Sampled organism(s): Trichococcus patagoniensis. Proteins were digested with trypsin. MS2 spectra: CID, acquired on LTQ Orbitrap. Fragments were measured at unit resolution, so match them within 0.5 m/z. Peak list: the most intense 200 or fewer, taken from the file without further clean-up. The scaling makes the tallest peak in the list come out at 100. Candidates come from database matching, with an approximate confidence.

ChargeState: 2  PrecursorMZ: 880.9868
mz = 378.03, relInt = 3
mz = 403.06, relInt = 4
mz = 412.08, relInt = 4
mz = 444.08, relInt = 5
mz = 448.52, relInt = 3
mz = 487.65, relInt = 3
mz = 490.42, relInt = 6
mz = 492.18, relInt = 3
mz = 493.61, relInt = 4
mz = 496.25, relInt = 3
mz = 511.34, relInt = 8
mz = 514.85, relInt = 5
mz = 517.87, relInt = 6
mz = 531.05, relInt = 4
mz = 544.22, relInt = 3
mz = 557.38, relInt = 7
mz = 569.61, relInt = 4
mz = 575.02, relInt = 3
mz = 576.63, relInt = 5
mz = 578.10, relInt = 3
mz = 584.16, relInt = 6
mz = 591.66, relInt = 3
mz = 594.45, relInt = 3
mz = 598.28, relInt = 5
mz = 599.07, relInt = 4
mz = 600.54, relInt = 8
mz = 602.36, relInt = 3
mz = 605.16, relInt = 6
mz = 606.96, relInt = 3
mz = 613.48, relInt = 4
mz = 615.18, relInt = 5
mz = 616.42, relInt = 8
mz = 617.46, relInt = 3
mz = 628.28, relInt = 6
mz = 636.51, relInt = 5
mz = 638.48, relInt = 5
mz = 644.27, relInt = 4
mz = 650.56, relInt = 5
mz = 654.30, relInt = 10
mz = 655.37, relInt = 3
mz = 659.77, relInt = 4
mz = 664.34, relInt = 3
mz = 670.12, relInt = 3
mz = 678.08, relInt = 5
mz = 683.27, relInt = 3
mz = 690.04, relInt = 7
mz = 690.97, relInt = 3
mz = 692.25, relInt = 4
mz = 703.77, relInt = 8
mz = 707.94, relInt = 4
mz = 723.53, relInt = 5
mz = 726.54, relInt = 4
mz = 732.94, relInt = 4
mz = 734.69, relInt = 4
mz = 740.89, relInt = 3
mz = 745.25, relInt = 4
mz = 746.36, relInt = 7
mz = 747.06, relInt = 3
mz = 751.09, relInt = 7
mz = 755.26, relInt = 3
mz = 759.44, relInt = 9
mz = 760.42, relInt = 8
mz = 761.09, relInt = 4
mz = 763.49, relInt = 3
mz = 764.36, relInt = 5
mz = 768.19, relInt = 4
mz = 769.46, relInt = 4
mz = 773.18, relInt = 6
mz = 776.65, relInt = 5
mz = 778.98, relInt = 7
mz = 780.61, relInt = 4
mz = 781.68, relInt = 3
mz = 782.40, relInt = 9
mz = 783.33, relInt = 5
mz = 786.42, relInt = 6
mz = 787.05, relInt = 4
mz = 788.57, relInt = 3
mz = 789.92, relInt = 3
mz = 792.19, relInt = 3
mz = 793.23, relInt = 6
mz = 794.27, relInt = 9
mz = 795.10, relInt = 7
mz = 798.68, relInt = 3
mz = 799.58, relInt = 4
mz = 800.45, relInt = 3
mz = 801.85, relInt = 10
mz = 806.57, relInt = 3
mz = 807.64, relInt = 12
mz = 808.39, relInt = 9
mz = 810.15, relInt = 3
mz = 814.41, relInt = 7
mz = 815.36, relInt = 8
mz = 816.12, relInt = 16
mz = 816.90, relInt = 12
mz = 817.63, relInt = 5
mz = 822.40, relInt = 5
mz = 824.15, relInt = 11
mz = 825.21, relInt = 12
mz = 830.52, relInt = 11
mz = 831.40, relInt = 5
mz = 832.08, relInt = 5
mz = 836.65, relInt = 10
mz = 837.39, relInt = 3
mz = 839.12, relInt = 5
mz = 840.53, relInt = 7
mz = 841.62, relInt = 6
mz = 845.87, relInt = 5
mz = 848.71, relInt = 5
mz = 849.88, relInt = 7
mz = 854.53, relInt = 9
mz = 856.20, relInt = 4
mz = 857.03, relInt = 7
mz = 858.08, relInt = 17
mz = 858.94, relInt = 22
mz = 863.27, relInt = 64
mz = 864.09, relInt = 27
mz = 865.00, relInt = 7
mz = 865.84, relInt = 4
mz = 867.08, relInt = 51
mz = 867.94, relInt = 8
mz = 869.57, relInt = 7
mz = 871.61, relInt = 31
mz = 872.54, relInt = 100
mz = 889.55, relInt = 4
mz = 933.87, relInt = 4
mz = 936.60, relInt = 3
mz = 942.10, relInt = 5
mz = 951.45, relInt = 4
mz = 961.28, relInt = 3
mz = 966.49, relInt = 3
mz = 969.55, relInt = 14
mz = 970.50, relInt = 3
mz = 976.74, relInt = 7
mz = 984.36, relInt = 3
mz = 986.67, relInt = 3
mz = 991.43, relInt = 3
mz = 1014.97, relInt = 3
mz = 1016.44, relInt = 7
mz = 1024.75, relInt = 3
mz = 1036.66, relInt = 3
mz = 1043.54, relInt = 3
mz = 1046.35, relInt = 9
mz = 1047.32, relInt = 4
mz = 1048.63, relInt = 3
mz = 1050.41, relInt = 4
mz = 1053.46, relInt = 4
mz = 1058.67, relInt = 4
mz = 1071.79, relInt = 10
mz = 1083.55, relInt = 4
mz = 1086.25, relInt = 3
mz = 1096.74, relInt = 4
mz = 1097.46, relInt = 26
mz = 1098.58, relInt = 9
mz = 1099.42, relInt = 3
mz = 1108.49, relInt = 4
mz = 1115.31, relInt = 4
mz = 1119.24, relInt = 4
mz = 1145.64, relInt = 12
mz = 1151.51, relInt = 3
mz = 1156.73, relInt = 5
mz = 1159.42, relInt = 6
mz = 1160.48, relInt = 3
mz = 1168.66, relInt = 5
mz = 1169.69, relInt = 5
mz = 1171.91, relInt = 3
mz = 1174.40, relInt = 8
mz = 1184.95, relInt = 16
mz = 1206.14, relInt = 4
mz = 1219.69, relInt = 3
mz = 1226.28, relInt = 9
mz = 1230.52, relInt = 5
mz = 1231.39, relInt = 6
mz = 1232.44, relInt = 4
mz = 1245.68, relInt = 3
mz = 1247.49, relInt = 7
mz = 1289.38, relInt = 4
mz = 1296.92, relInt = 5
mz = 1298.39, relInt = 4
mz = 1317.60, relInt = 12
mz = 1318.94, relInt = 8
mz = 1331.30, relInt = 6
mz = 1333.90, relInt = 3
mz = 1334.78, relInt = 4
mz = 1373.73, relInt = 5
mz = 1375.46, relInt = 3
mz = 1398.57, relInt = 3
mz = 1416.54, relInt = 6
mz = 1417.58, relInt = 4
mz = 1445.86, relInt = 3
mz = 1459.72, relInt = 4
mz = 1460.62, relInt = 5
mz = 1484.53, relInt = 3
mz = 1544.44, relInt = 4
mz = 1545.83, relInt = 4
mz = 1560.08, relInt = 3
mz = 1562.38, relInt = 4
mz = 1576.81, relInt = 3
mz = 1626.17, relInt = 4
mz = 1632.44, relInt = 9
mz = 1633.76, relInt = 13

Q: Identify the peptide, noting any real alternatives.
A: ALEEANM[Oxidation]KLESRILK
Confidence in the match: almost certain
Next best: n/a

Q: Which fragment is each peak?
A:
m/z 616.42: y5+
m/z 617.46: y5+ isotope
m/z 628.28: b6+
m/z 836.65: y14-H2O++
m/z 871.61: precursor-H2O++
m/z 986.67: y8+
m/z 1145.64: b10+
m/z 1318.94: y11+

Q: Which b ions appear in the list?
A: b6 and b10.